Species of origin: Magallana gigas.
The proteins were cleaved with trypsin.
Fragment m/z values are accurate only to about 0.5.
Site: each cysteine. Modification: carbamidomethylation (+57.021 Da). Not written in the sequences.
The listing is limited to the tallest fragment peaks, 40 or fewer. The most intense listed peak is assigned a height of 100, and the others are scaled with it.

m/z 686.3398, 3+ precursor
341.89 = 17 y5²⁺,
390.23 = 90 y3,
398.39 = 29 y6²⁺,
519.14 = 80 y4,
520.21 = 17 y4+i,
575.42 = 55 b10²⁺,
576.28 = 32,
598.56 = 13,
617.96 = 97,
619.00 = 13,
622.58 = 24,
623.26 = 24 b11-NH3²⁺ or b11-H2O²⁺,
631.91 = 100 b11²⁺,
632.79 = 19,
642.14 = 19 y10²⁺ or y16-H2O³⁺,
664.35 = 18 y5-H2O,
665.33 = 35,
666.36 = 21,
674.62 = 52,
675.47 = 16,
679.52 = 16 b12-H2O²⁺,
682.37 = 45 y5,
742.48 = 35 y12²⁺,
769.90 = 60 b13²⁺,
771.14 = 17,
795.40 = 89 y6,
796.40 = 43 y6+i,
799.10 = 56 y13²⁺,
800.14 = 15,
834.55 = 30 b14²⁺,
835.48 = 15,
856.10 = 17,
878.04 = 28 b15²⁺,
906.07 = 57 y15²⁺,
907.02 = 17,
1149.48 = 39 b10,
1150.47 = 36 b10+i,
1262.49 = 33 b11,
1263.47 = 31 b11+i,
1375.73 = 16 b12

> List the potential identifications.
{"DMTLLNSMDKILYESQR": "99%"}

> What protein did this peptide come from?
2-oxoisovalerate dehydrogenase subunit alpha (A0A8W8HNG8), residues 95 to 111 (other genes whose proteins hold it: 2).